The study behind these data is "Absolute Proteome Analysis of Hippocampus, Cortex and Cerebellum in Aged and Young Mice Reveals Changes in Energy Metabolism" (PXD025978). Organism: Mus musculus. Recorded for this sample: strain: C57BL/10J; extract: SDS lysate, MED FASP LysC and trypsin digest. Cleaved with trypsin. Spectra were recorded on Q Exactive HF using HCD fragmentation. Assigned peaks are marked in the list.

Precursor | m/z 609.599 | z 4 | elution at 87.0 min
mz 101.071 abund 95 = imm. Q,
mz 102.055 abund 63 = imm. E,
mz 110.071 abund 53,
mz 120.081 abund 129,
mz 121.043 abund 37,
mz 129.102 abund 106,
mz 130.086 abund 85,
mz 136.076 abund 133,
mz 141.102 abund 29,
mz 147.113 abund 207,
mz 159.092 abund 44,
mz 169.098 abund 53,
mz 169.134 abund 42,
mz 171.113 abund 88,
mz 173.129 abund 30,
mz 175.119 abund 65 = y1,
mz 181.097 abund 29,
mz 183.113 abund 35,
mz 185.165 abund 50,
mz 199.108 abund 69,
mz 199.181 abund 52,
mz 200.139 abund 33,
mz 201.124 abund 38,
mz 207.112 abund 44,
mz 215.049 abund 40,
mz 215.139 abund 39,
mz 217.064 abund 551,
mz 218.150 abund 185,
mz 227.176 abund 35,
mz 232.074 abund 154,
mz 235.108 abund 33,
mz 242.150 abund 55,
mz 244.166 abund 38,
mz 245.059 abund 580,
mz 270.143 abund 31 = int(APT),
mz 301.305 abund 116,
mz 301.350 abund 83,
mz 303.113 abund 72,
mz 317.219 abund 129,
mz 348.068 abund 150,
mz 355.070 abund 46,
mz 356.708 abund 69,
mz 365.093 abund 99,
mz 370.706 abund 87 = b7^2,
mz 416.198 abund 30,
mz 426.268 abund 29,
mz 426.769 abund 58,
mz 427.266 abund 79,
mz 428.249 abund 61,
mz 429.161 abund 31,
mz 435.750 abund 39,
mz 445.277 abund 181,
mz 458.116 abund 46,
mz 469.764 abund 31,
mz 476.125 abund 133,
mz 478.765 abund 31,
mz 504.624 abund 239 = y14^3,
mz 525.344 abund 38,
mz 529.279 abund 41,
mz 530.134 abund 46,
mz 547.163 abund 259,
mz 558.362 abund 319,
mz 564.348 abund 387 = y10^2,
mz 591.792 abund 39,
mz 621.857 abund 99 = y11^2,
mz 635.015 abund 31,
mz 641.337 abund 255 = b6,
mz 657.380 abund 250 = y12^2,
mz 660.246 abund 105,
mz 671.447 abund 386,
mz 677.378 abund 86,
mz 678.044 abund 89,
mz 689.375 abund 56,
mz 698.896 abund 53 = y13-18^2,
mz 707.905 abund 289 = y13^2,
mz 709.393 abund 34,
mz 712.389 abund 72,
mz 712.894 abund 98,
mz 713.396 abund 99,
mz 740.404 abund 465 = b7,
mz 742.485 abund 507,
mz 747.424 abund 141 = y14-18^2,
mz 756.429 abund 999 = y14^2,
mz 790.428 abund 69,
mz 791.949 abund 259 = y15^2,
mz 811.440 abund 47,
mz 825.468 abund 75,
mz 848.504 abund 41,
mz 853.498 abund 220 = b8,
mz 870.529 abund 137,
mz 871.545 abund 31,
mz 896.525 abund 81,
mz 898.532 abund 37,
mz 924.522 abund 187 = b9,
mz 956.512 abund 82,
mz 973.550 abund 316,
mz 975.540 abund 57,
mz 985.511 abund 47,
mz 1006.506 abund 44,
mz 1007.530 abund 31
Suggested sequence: GQRVAEVIAPTADGTAVELIRLR, probability 0.90
Modifications: none | Elemental formula: C105H183N33O33 | Share of listed intensity explained: 34% | Bonds covered: 9 of 22 | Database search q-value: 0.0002 | Source protein: RIMS-binding protein 2 (Rimbp2, Q80U40) | Organism: Mus musculus | Measured neutral mass: 2434.367 Da | Order not fixed by the main ion series: G1-E6, G14-L22